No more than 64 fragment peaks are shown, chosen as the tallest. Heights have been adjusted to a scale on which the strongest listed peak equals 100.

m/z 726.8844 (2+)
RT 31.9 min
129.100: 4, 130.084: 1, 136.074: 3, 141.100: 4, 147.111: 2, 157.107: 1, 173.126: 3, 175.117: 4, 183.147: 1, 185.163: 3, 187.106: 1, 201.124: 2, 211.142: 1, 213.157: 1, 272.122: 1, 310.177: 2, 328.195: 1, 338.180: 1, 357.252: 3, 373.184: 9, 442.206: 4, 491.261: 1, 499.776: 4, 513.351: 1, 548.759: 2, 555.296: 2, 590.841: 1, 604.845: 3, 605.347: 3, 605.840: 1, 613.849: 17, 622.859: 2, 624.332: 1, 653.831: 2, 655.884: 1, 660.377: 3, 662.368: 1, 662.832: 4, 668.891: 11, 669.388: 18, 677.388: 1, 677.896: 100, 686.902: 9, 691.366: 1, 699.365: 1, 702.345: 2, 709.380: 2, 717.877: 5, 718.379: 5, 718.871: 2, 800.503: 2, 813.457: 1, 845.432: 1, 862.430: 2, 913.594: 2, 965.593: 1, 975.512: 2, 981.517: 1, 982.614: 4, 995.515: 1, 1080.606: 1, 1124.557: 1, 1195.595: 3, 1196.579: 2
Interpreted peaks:
677.896	precursor-H3PO4²⁺
373.184	b3
718.379	precursor-NH3²⁺
717.877	precursor-H2O²⁺
442.206	b4-H3PO4
499.776	b9-H3PO4²⁺
982.614	y9-H3PO4
605.347	b11-H3PO4²⁺ 13C
604.845	b11-H3PO4²⁺
357.252	y3
1195.595	y10
913.594	y8
201.124	internal LS
147.111	y1
653.831	b11²⁺
800.503	y7
555.296	b5-H3PO4
548.759	b9²⁺
130.084	y1-NH3
513.351	y4
Best hit: RTDS[+79.9663]LSSLRPIK [high]
Modified residues: phosphorylation on S4
Theoretical neutral mass: 1451.7497 Da
Explained intensity: 56%
Cleavages seen: 7 of 11
Source protein: Beta-crystallin B2 (CRYBB2, P43320)
Residues: 90-101
Organism: Homo sapiens
Neutral mass: 1451.754 Da
Residues whose order the peaks leave open: R1-T2, S6-L8, P10-I11

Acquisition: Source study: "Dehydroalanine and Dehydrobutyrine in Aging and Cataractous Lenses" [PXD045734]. The biological material was derived from Homo sapiens. Sample conditions: material: lens fiber cells; extract: urea-insoluble fraction; lens region: inner nucleus. The protein sample was treated with trypsin for digestion. Instrument = Q Exactive; fragmentation = HCD.